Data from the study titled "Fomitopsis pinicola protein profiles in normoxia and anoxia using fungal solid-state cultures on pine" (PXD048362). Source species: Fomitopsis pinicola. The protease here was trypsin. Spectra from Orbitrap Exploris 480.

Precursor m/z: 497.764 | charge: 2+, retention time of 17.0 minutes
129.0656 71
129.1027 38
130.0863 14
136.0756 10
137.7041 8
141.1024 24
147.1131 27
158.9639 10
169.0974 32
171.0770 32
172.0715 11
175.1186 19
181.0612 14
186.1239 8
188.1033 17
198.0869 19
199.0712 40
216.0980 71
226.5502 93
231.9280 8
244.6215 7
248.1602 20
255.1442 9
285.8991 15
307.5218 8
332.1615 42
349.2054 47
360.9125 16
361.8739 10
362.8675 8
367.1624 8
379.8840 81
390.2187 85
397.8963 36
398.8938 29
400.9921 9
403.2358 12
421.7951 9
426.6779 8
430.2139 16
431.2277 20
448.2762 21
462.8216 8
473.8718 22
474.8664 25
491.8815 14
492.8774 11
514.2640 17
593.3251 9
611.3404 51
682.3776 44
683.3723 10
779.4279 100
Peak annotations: y1+ 147.11, y2+ 248.16, y3+ 349.21, y4+ 448.28, y5+ 611.34, y6+ 682.38, y7+ 779.43, y7++ 390.22, b2+ 216.10, y1-H2O+ 129.10, y1-NH3+ 130.09, y5-H2O+ 593.33, b2-H2O+ 198.09, b2-NH3+ 199.07, b4-NH3+ 367.16, a2+ 188.10, int PA-CO 141.10, int PA 169.10, int PAY 332.16, int PAYV 431.23, immonium Y 136.08
Possible identities:
- TNPAYVTTK | 99%
Modifications: none | Monoisotopic mass: 993.5131 Da | Matched intensity: 53% | Cleavages seen: 7 of 8 | Order taken from the database: T1-N2